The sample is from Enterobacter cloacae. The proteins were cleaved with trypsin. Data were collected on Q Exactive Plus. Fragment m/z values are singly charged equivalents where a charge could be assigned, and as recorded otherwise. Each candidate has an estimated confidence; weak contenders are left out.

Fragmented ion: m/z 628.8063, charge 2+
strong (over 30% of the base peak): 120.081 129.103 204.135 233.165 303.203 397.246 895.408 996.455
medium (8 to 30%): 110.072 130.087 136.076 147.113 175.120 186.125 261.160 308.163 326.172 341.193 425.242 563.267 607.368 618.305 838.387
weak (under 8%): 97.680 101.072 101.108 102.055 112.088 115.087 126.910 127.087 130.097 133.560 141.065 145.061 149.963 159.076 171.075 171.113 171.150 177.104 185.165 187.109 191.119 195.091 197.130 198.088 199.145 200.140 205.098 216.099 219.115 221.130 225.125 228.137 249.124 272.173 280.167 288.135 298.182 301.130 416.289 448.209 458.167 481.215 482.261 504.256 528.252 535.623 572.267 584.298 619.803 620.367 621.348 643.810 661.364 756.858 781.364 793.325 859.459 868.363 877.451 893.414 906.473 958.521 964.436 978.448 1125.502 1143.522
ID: LFTGGYNYHGK
P(correct): 99%
Calculated mass: 1255.5986 Da
Bonds covered: 10 of 10
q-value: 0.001
Peptide ends: one end was not made by the enzyme
Residues whose order the peaks leave open: none
Fragment assignments: 147.113 [y1+], 204.135 [y2+], 341.193 [y3+], 504.256 [y4+], 618.305 [y5+], 781.364 [y6+], 838.387 [y7+], 895.408 [y8+], 448.209 [y8++], 996.455 [y9+], 1143.522 [y10+], 572.267 [y10++], 261.160 [b2+], 129.103 [y1-H2O+], 130.087 [y1-NH3+], 186.125 [y2-H2O+], 187.109 [y2-NH3+], 978.448 [y9-H2O+], 233.165 [a2+], 619.803 [prec-H2O++], 141.065 [int. TG-H2O], 159.076 [int. TG], 198.088 [int. TGG-H2O], 216.099 [int. TGG], 221.130 [int. FT-CO], 249.124 [int. FT], 301.130 [int. YH], 101.108 [immonium K], 110.072 [immonium H], 120.081 [immonium F], 136.076 [immonium Y]